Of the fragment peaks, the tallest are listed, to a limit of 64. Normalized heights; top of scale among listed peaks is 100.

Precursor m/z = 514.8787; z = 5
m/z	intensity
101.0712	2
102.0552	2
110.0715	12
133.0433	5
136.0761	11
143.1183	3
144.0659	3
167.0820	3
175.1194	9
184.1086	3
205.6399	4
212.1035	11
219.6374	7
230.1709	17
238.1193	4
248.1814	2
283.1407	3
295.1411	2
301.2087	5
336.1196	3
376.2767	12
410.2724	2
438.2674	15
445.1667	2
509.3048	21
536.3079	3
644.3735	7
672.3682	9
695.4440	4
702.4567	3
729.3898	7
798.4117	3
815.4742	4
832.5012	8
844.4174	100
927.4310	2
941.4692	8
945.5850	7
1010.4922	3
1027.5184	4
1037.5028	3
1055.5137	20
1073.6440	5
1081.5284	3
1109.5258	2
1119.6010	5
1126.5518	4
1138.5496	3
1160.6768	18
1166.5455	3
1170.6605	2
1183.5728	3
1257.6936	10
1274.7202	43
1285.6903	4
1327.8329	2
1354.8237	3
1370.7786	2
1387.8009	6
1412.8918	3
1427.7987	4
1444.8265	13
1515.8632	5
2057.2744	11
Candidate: [TMT6plex]-AHAYGDPNAGLNSQLHYK[TMT6plex]R
Estimated probability: 0.99
Elemental formula: C108[13C]8H178N32[15N]2O32
Calculated mass: 2569.3555 Da
Precursor error: +0.6 ppm
Cleavages seen: 17 of 18
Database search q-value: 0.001
Species: Homo sapiens
Measured neutral mass: 2569.357 Da
Peaks accounted for: 101.07 imm Q | 110.07 imm H | 136.08 imm Y | 175.12 y1 | 184.11 int PN-CO | 212.10 int PN | 219.64 b2²⁺ | 230.17 cleaved tag | 283.14 int PNA | 301.21 b1 | 336.12 int YGD | 410.27 a2 | 438.27 b2 | 509.30 b3 | 644.37 a4 | 672.37 b4 | 695.44 y3 | 729.39 b5 | 815.47 y4-NH3 | 832.50 y4 | 844.42 b6 | 941.47 b7 | 945.59 y5 | 1027.52 a8 | 1037.50 b8-H2O | 1055.51 b8 | 1073.64 y6 | 1109.53 b9-NH3 | 1126.55 b9 | 1160.68 y7 | 1166.55 b10-NH3 | 1183.57 b10 | 1257.69 y8-NH3 | 1274.72 y8 | 1285.69 parent²⁺ | 1370.78 y9-NH3 | 1387.80 y9 | 1427.80 y10-NH3 | 1444.83 y10 | 1515.86 y11

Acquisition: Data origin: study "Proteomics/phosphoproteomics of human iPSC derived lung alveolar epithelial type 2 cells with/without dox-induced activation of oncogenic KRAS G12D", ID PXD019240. This sample is of Homo sapiens origin. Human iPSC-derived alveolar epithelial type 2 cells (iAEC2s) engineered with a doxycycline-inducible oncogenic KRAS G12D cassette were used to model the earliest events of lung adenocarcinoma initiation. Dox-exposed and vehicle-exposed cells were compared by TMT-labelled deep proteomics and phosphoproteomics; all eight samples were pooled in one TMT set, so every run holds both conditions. Proteins were subjected to digestion with trypsin. The instrument used was Q Exactive HF-X. These are deconvoluted peaks, so an ion of higher charge, the precursor included, can appear at its 1+ m/z.